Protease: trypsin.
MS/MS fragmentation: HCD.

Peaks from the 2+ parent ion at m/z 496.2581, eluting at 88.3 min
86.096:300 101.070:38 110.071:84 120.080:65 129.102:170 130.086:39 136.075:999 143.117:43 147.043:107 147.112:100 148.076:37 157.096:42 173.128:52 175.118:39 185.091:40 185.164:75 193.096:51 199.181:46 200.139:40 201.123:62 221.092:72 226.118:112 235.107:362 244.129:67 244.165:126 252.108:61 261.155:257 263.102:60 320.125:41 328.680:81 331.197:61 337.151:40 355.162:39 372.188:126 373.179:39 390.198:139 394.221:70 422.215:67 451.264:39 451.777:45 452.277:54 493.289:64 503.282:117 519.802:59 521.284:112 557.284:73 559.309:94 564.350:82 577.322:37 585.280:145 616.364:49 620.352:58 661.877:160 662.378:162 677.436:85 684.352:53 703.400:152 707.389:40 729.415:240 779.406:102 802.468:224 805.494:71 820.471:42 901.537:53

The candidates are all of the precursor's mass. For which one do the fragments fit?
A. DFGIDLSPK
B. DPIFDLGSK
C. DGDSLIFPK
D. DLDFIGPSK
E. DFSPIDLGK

A fits best.

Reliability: confident
Labelled peaks: imm L/I (86.096) | imm F (120.080) | y1-H2O (129.102) | y1-NH3 (130.086) | y1 (147.112) | a2 (235.107) | y2 (244.165) | b2 (263.102) | b3 (320.125) | y3 (331.197) | y5 (559.309) | y7 (729.415)
Likely interfering peptide: SPQLLIYR (2+), giving y1 (175.118) | b2 (185.091) | y3 (451.264) | y4 (564.350) | y5 (677.436) | y6 (805.494)